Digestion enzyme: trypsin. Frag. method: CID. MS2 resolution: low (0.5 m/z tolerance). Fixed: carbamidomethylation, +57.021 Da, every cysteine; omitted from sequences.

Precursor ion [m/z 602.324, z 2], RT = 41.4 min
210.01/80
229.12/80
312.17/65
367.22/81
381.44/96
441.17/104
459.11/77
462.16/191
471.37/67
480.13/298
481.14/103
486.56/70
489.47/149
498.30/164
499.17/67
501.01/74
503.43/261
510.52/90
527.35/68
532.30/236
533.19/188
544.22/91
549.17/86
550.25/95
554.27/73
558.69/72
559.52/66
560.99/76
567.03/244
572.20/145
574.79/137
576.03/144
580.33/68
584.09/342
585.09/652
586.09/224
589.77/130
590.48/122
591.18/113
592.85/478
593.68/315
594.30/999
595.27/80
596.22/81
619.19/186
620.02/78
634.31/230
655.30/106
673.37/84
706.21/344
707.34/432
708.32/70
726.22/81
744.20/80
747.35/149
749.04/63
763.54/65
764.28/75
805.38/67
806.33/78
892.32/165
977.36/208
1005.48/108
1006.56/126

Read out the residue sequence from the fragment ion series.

Precursor (2+) at m/z 602.324: neutral mass 1202.633 Da.

Stepping through the y ions from the C-terminus, beginning from water plus a proton (19.018):
y? 532.30: +513.28 = a gap of unknown composition
y? 619.19: +86.89 = S
y? 706.21: +87.02 = S
y? 805.38: +99.17 = V
y? 892.32: +86.94 = S
y? 1005.48: +113.16 = L/I
From the final y ion to the full peptide (MH+): 198.16 = maybe P + T, or V + V; order not shown

Take a proton (1.007) as the start and read the b series from the N-terminus:
b? 312.17: +311.16 = a gap of unknown composition
b? 498.30: +186.13 = maybe W, or A + D, or E + G, or S + V; order not shown

These singly charged ions give only part of the sequence: (198.16 Da)LSVSS(513.28 Da). Each L may be isoleucine.

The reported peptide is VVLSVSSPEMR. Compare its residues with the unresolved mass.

198.16 = VV (calculated 198.137)
513.28 = PEMR (calculated 513.237)
Its calculated mass is 1202.633 Da, and the precursor gives 1202.633.

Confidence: secure, 99%
Explained peaks: 312.17 -> b_3, 498.30 -> b_5, 499.17 -> b_5 M+1, 503.43 -> y_9²⁺, 532.30 -> y_4, 592.85 -> p-H2O²⁺, 594.30 -> p-NH3²⁺, 619.19 -> y_5, 620.02 -> y_5 M+1, 706.21 -> y_6, 805.38 -> y_7, 892.32 -> y_8, 1005.48 -> y_9